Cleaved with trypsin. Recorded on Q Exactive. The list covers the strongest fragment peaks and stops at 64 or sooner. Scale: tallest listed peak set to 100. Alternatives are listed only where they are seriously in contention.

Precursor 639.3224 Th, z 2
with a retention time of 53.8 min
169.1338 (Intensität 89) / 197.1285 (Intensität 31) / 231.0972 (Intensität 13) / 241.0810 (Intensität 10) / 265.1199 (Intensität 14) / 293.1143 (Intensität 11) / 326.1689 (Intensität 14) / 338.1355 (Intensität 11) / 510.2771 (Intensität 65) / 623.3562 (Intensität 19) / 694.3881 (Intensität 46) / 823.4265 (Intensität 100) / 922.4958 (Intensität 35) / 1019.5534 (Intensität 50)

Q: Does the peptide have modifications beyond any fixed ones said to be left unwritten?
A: No, there is none to report.

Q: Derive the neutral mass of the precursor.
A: Mass (neutral) 1276.630 Da, computed as (m/z − 1.00728) × 2.

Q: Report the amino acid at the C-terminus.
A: Arginine, written R.

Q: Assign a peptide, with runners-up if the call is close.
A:
#1 EEPVEALTFSR (0.99)

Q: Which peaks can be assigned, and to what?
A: y4+ 510.2771 | y5+ 623.3562 | y6+ 694.3881 | y7+ 823.4265 | y8+ 922.4958 | y9+ 1019.5534 | b2-H2O+ 241.0810 | b3-H2O+ 338.1355 | a2+ 231.0972 | internal PV-CO 169.1338 | internal PV 197.1285 | internal EPV 326.1689